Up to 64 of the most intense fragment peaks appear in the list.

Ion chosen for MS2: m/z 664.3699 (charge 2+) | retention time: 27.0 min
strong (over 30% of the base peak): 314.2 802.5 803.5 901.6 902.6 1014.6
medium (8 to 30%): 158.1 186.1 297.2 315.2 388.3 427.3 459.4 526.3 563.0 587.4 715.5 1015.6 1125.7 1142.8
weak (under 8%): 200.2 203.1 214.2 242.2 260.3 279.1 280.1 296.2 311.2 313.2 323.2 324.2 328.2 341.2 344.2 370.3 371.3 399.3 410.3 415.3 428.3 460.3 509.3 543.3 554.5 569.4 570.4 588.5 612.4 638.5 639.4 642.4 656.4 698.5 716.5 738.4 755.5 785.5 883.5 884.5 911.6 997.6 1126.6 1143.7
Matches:
1) NAQLVSQQAQLK, very high
Chemical formula: C56H98N18O19
Mass error: -0.2 ppm
Bonds covered: 9 of 11
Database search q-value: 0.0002
Observed mass: 1326.725 Da
Order not fixed by the main ion series: N1-A2, L11-K12
Assignments: a(2) at 158.1 | b(2) at 186.1 | y(2)-H2O at 242.2 | y(2) at 260.3 | b(3)-H2O at 296.2 | b(3)-NH3 at 297.2 | b(3) at 314.2 | y(3)-H2O at 370.3 | y(3)-NH3 at 371.3 | y(3) at 388.3 | a(4) at 399.3 | b(4)-NH3 at 410.3 | b(4) at 427.3 | b(4) isotope at 428.3 | y(4) at 459.4 | y(4) isotope at 460.3 | b(5)-NH3 at 509.3 | b(5) at 526.3 | y(10)-H2O 2+ at 563.0 | y(5)-H2O at 569.4 | y(5)-NH3 at 570.4 | y(5) at 587.4 | y(5) isotope at 588.5 | y(6)-NH3 at 698.5 | y(6) at 715.5 | y(6) isotope at 716.5 | y(7)-NH3 at 785.5 | y(7) at 802.5 | y(7) isotope at 803.5 | y(8)-H2O at 883.5 | y(8)-NH3 at 884.5 | y(8) at 901.6 | y(8) isotope at 902.6 | y(9)-NH3 at 997.6 | y(9) at 1014.6 | y(9) isotope at 1015.6 | y(10)-NH3 at 1125.7 | y(10)-NH3 isotope at 1126.6 | y(10) at 1142.8 | y(10) isotope at 1143.7

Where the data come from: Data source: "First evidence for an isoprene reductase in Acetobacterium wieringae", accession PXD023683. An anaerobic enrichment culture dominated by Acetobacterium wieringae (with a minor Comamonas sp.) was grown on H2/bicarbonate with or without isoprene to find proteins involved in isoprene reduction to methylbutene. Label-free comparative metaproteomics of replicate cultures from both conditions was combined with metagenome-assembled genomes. Sample conditions: organism: enrichment culture (Acetobacterium wieringae and Comamonas sp.); material: cells; medium: H2/bicarbonate minimal medium; treatment: isoprene; time: 10 days. The proteins were cleaved with trypsin. These are HCD spectra acquired on Orbitrap Fusion Lumos. Low-resolution MS/MS; allow 0.5 m/z on fragment masses.